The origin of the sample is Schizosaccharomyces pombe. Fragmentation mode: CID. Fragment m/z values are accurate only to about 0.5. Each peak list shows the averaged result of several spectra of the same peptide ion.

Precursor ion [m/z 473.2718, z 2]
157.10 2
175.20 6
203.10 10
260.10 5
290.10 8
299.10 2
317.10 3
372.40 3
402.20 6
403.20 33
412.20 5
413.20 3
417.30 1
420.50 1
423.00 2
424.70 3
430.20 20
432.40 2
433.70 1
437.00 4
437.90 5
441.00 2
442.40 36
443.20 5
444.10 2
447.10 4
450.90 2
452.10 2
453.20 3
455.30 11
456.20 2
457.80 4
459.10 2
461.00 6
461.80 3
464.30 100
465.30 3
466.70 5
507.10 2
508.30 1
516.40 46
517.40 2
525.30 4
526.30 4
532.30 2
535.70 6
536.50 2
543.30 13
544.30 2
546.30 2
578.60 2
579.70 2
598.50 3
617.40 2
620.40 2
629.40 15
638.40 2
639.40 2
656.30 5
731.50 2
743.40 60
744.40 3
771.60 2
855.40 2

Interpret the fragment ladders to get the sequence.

The neutral mass is 944.529 Da for the 2+ precursor at m/z 473.2718.

The y-ion series, read from the C-terminus, with a start of 19.018 (water plus a proton):
y2 290.10: +271.08 = a gap (could be D + R, in either order)
y3 403.20: +113.10 = L/I
y4 516.40: +113.20 = L/I
y5 629.40: +113.00 = L/I
y6 743.40: +114.00 = N
Delta mass, final y ion to intact peptide (MH+): 202.14 = a gap (could be A + M, or C + V, or D + S, or T + T, in either order)

b series read N-terminus first; origin at a proton (1.007):
b2 203.10: +202.09 = a gap (could be A + M, or C + V, or D + S, or T + T, in either order)
b3 317.10: +114.00 = N
b4 430.20: +113.10 = L/I
b5 543.30: +113.10 = L/I
b6 656.30: +113.00 = L/I
Going from the last b ion to the whole peptide (MH+ minus water): 271.23 = a gap (could be D + R, in either order)

Together the steps give <202.09>NLLL<271.08>, with each open stretch written as its mass. Mass does not tell L from I, so L stands for either.

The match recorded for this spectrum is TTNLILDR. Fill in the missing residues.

- TT: calculated 202.095, observed 202.09
- DR: calculated 271.128, observed 271.08
Peptide mass: 944.529 Da (calculated).

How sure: confident
What each peak is:
ion	m/z
precursor-18^2	464.30
y6	743.40
y4	516.40
y3	403.20
b4	430.20
y5	629.40
b5	543.30
b2	203.10
y2	290.10
a4	402.20
b6	656.30
b4-18	412.20
b5-17	526.30
b5-18	525.30
b3	317.10
y6 M+1	744.40
y6^2	372.40
b6-17	639.40
y1-18	157.10
y4 M+1	517.40
b5 M+1	544.30